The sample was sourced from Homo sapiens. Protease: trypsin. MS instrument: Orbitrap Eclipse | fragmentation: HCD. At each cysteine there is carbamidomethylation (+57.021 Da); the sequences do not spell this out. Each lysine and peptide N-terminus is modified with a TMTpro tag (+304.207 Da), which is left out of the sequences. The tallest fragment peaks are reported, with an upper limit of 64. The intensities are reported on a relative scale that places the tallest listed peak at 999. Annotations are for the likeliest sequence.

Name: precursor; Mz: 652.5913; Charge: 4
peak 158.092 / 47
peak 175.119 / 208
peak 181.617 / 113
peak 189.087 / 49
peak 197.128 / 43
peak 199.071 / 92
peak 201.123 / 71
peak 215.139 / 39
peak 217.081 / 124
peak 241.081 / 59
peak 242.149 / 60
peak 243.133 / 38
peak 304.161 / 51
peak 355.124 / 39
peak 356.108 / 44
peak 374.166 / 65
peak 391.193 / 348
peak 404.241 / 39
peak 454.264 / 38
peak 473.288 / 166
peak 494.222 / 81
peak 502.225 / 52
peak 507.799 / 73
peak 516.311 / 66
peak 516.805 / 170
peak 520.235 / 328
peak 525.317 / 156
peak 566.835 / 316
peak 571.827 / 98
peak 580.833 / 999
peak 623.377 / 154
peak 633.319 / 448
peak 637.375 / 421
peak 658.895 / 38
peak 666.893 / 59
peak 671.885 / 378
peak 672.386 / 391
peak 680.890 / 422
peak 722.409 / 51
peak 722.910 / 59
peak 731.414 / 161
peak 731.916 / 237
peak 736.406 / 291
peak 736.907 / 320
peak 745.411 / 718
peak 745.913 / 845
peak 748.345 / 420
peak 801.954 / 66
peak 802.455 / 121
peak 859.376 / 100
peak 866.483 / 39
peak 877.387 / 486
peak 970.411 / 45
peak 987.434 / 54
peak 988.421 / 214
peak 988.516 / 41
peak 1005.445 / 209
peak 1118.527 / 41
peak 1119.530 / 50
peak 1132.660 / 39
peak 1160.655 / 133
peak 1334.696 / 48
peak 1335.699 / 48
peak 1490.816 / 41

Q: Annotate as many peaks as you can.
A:
158.09	y1-NH3
175.12	y1
189.09	int. ES-CO
199.07	int. ES-H2O
201.12	int. IS
215.14	int. EL-CO
217.08	int. ES
242.15	int. QI
243.13	int. EL
304.16	y2
374.17	y3-NH3
391.19	y3
473.29	b5++
494.22	y8-H2O++
502.23	y4-H2O
507.80	b6-H2O++
516.81	b6++
520.24	y4
571.83	b7-H2O++
580.83	b7++
633.32	y5
637.38	b8++
671.89	b9-H2O++
672.39	b9-H2O++ iso1
680.89	b9++
736.41	b10-H2O++
736.91	b10-H2O++ iso1
745.41	b10++
745.91	b10++ iso1
748.35	y6
801.95	b11++
802.46	b11++ iso1
859.38	y7-H2O
877.39	y7
987.43	y8-H2O
988.42	y8-NH3
1005.45	y8
1118.53	y9
1119.53	y9 iso1
1132.66	a7
1160.66	b7

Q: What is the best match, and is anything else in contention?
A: IRELESQISELQEDLESER 0.99

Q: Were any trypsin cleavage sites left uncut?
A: Missed cleavage count: 1; located after R2.

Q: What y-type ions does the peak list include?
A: y1, y2, y3, y4, y5, y6, y7, y8 and y9.

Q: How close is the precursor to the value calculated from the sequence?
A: Against the calculated m/z of 652.5913, the error is 0.0 ppm.